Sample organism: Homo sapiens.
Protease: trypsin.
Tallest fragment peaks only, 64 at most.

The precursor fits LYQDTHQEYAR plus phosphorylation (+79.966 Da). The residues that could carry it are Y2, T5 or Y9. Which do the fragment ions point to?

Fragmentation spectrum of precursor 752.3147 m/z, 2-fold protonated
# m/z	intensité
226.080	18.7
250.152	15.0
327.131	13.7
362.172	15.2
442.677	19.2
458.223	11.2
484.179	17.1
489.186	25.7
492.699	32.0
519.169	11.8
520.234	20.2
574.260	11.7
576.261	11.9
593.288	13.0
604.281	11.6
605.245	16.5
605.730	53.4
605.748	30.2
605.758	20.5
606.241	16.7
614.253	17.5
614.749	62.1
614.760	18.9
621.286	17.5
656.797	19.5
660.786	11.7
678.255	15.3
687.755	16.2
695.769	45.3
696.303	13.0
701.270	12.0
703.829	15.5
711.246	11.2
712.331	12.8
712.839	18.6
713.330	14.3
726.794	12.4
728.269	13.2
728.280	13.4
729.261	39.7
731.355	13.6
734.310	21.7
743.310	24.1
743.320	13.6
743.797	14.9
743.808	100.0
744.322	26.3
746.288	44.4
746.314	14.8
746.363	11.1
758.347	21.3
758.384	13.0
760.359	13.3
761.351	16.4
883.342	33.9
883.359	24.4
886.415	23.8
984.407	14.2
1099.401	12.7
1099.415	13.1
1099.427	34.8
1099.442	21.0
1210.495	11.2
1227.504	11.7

Looking at y3 at 489.186, y5 at 746.288 and y6 at 883.342, the match is with Y9, not with T5. Ion(s) y7(2+) at 492.699, y5 at 746.288 and y6 at 883.342: match for Y9, no match for Y2. Site: Y9. Peptide: LYQDTHQEY[Phospho]AR.

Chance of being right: 99%
Ions assigned: 484.179 -> y7-NH3(2+) | 489.186 -> y3 | 492.699 -> y7(2+) | 520.234 -> b4 | 605.245 -> y9-H2O(2+) | 605.730 -> y9-NH3(2+) | 614.253 -> y9(2+) | 614.760 -> y9(2+) iso1 | 621.286 -> b5 | 695.769 -> y10(2+) | 728.280 -> y5-H2O | 729.261 -> y5-NH3 | 743.310 -> p-H2O(2+) | 743.808 -> p-NH3(2+) | 746.288 -> y5 | 758.347 -> b6 | 883.342 -> y6 | 886.415 -> b7 | 984.407 -> y7 | 1099.415 -> y8 | 1227.504 -> y9